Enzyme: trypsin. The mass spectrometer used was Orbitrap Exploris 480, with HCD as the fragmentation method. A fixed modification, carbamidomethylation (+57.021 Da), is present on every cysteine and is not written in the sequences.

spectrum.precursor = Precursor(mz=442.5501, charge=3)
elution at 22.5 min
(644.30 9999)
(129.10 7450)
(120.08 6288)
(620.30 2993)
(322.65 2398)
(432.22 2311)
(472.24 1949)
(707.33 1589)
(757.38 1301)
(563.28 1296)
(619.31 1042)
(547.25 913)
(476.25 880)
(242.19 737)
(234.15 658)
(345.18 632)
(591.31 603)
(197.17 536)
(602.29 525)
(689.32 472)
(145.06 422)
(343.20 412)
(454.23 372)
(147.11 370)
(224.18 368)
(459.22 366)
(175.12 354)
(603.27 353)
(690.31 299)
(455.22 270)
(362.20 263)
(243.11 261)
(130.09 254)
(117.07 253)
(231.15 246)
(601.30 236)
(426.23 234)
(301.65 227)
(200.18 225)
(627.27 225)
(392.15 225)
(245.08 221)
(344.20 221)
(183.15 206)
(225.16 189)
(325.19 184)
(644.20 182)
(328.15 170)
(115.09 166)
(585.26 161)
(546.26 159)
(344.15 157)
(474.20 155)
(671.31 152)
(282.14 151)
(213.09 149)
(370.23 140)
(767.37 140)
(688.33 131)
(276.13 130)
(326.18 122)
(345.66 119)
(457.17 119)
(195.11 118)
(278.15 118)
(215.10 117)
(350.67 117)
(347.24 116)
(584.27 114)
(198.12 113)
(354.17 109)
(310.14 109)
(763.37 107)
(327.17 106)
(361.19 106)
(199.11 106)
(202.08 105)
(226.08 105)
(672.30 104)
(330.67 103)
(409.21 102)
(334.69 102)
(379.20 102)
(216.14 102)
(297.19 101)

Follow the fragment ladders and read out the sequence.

The precursor's neutral mass is 1324.628 Da, given m/z 442.5501 and charge 3+.

Reading from the C-terminal end, the y series starts at water plus a proton (19.018):
y1 147.11: +128.09 = K
y2 234.15: +87.04 = S
y3 362.20: +128.05 = Q
y4 476.25: +114.05 = N
y5 563.28: +87.03 = S
y6 620.30: +57.02 = G
y7 707.33: +87.03 = S
Remainder from the last y ion to MH+: 618.31 = a gap (residues unknown)

b series | from N-terminus | start H+ (1.007):
b? 343.20: +342.19 = a gap that may be R + W (this step gives no order)
b? 472.24: +129.04 = E
b? 619.31: +147.07 = F
b? 763.37: +144.06 = a gap that may be G + S (this step gives no order)

Putting the steps together: [342.19]EFSGSNQSK. This is not a full sequence.

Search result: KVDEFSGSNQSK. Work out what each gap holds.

342.19: KVD, 342.190 by calculation
Its calculated mass is 1324.626 Da, and the precursor gives 1324.628.

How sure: firm, 99%
Fragment matches: int(SG-CO) at 117.07, Imm-F at 120.08, y1-H2O at 129.10, y1-NH3 at 130.09, int(SG) at 145.06, y1 at 147.11, a2 at 200.18, int(SN) at 202.08, int(VD) at 215.10, y2-H2O at 216.14, y2 at 234.15, int(NQ) at 243.11, int(DE) at 245.08, y5++ at 282.14, b3-H2O at 325.19, b3-NH3 at 326.18, b3 at 343.20, int(VDE) at 344.15, y3-H2O at 344.20, y3-NH3 at 345.18, y7++ at 354.17, y3 at 362.20, int(DEF) at 392.15, b4-H2O at 454.23, b4-NH3 at 455.22, y4-NH3 at 459.22, b4 at 472.24, y4 at 476.25, y5-NH3 at 546.26, y5 at 563.28, a5 at 591.31, b5-H2O at 601.30, b5-NH3 at 602.29, y6-NH3 at 603.27, b5 at 619.31, y6 at 620.30, b6-H2O at 688.33, b6-NH3 at 689.32, y7-NH3 at 690.31, y7 at 707.33, b7 at 763.37